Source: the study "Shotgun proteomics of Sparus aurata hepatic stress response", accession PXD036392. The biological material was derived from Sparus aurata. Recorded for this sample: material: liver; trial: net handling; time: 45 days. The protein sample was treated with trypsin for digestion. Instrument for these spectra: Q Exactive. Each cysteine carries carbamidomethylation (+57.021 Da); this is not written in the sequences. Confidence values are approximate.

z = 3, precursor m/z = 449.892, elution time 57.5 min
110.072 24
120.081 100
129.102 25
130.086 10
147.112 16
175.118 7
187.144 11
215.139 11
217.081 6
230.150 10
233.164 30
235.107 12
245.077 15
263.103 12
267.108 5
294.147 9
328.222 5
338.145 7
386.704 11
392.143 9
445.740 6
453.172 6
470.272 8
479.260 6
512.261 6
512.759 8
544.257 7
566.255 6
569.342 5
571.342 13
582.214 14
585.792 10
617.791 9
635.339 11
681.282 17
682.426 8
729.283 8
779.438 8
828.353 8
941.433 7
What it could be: {"LFDEAHEVIM[Oxidation]K": "99%"}
Mods: oxidation on M10
Formula: C60H94N14O19S
Monoisotopic mass: 1346.6540 Da
Intensity explained: 77%
Bonds covered: 7 of 10
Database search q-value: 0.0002
Species: Sparus aurata
Precursor neutral mass: 1346.654 Da
Residues the ladder does not order: D3-A5, E7-V8
Fragment matches: imm. F (120.081); a2 (233.164); y1-H2O (129.102); imm. H (110.072); y1 (147.112); int. DE (245.077); y5-CH4SO (571.342); int. FD (263.103); int. FD-CO (235.107); y6++ (386.704); y5 (635.339); y2-CH4SO (230.150); y10-CH4SO++ (585.792); y1-NH3 (130.086); y10++ (617.791); y2 (294.147); int. FDE (392.143); y9-CH4SO++ iso1 (512.759); y7-CH4SO (779.438); b8 (941.433); int. EAH (338.145); y9++ (544.257); y9-CH4SO++ (512.261); int. DE-CO (217.081); int. DEAH (453.172); int. HEVI (479.260); int. HE (267.108)